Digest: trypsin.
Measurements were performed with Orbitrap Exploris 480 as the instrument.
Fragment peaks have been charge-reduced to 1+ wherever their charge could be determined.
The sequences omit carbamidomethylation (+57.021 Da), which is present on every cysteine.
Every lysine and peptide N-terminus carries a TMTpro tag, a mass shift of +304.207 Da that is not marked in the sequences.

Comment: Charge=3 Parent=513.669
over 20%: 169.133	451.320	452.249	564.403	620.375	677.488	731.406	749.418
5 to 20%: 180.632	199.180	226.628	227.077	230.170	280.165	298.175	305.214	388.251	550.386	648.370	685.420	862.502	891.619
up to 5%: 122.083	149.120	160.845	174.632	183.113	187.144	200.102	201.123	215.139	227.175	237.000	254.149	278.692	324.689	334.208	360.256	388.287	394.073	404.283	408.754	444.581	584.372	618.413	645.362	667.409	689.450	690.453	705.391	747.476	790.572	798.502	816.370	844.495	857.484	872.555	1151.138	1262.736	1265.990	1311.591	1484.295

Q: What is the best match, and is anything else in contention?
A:
#1 M(+15.99)PVTILLK - fairly confident

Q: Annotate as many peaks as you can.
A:
452.249 → b1
451.320 → y1
749.418 → b4
564.403 → y2
731.406 → b4-18
620.375 → a3
677.488 → y3
280.165 → int PVT-18
648.370 → b3
685.420 → b4-64
862.502 → b5
305.214 → intact tag
199.180 → int IL-28
891.619 → y5
298.175 → int PVT
844.495 → b5-18
187.144 → int TI-28
790.572 → y4
201.123 → int VT
215.139 → int TI
227.175 → int IL
798.502 → b5-64
183.113 → int VT-18
584.372 → b3-64

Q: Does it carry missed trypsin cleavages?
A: There are none.